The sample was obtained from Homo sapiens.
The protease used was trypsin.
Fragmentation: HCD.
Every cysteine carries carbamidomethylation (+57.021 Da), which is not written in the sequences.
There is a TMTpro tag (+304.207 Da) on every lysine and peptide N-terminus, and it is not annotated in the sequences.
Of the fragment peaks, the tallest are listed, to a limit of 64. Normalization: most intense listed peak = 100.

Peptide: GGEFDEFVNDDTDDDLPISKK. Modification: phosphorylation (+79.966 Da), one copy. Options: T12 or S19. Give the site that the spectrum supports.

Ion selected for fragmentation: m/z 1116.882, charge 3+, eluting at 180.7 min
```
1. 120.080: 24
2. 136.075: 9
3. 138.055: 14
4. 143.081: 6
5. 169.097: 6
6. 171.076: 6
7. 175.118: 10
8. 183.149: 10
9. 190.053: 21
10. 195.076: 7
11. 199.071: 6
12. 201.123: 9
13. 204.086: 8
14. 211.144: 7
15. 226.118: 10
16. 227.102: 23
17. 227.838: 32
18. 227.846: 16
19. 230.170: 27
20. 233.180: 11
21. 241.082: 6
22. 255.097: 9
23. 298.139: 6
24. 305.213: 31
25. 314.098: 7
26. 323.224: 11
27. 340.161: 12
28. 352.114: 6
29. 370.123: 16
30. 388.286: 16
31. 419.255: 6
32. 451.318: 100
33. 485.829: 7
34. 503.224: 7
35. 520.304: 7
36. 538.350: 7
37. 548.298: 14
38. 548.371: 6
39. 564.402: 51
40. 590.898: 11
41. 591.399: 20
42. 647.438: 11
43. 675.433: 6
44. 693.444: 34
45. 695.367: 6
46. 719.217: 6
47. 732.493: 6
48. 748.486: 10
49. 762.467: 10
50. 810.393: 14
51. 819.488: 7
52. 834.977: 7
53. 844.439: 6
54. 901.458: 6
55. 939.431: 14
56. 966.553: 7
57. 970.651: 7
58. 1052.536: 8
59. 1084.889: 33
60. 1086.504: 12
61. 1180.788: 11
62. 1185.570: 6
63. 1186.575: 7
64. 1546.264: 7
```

A modification at T12 accounts for y5 2+ at 590.898, y6 2+ at 647.438 and y5 at 1180.788, whereas one at S19 does not. The modification is on T12: GGEFDEFVNDDT[Phospho]DDDLPISKK.

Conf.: almost certain
Fragment ions: imm. F at 120.080, tag ion at 305.213, b2 at 419.255, y1 at 451.318, y3 2+ at 485.829, a3 at 520.304, b3 at 548.298, y5 2+ at 590.898, y6 2+ at 647.438, b4 at 695.367, y8 2+ at 762.467, b5 at 810.393, b6 at 939.431, y3 at 970.651, b7 at 1086.504, y5 at 1180.788, b8 at 1185.570, b8 iso1 at 1186.575